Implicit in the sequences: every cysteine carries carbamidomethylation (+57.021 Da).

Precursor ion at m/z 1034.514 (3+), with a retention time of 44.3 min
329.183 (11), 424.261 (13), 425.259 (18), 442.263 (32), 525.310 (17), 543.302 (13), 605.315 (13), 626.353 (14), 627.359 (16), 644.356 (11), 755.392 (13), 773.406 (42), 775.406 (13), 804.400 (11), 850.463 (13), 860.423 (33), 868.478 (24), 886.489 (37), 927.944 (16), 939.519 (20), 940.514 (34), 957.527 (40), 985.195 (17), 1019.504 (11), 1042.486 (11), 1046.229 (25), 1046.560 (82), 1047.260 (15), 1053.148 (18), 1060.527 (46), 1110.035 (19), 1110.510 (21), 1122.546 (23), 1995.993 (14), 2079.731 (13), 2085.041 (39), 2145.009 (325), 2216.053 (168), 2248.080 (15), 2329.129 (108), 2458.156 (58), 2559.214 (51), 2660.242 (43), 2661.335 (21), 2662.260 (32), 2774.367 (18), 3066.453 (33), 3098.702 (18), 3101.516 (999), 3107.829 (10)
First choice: GLGTITTEIAPAGPFYFAEDYHQQYLAK
Conf.: 90%
Theoretical neutral mass: 3100.5182 Da
Intensity explained: 75%
Backbone bonds with an ion: 7 of 27
Source protein: Peptide methionine sulfoxide reductase MsrA 1 (msrA1, Q9A9I6)
Species: Caulobacter vibrioides
Measured neutral mass: 3100.520 Da
Order taken from the database: G1-T4, P11-K28
Fragment ions: y18 (2145.009), y19 (2216.053), y20 (2329.129), y21 (2458.156), y22 (2559.214), y23 (2660.242), b4 (329.183), b5 (442.263), b7 (644.356), b8 (773.406), b9 (886.489), b10 (957.527), b5-H2O (424.261), b6-H2O (525.310), b7-H2O (626.353), b8-H2O (755.392), b9-H2O (868.478), b10-H2O (939.519), parent (3101.516)

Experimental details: Taxon: Caulobacter vibrioides NA1000. Recorded for this sample: strain: NA1000; material: whole cells. The proteins were cleaved with trypsin. Instrument used: timsTOF Pro.